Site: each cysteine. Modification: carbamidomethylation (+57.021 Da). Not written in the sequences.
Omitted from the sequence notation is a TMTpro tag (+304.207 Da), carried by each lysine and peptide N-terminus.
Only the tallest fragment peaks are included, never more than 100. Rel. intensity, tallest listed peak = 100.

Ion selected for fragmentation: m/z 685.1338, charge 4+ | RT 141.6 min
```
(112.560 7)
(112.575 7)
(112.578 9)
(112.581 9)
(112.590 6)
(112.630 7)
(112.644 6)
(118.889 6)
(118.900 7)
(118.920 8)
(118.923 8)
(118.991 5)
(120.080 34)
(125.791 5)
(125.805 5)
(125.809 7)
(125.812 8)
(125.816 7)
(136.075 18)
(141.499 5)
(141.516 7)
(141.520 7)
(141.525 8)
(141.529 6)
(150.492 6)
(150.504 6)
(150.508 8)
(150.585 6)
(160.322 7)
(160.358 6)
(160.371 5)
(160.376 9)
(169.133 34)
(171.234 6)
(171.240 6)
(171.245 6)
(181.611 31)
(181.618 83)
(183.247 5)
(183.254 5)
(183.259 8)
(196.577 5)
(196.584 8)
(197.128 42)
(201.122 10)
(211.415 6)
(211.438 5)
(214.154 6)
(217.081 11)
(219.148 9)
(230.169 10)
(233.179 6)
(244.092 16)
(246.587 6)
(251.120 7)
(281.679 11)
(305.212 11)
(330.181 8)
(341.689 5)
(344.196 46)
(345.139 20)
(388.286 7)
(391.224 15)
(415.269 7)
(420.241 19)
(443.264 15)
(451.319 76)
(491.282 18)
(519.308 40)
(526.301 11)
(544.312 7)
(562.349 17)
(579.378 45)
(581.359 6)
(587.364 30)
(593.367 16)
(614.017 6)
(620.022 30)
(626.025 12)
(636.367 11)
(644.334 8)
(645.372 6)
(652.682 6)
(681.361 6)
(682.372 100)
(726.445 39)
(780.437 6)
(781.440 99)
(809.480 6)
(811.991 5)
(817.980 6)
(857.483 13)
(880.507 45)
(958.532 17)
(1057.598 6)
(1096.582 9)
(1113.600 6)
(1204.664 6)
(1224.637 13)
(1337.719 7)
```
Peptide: DVYVVTDQIPVFVTMFQK (prob. 0.99)
Formula: C116[13C]14H203N23[15N]4O34S
Calculated mass: 2736.5058 Da
Share of listed intensity explained: 56%
Source protein: Transmembrane glycoprotein NMB (GPNMB, Q14956)
Order not shown by the fragments: T6-D7, P10-V11
Annotated peaks: 120.080: immonium F, 136.075: immonium Y, 169.133: internal PV-CO, 197.128: internal PV, 201.122: internal VT, 217.081: internal TD, 244.092: internal DQ, 281.679: y2-NH3^2, 305.212: tag ion, 344.196: internal PVF, 345.139: internal TDQ, 420.241: b1, 443.264: internal PVFV, 451.319: y1, 519.308: b2, 544.312: internal PVFVT, 562.349: y2-NH3, 579.378: y2, 682.372: b3, 726.445: y3, 781.440: b4, 857.483: y4, 880.507: b5, 958.532: y5, 1057.598: y6, 1096.582: b7, 1204.664: y7, 1224.637: b8, 1337.719: b9

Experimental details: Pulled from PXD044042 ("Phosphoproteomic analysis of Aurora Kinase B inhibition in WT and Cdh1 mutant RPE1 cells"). Origin (species): Homo sapiens. The peptides result from digestion with trypsin. The fragmentation method was HCD, and the measurements were made on Orbitrap Eclipse.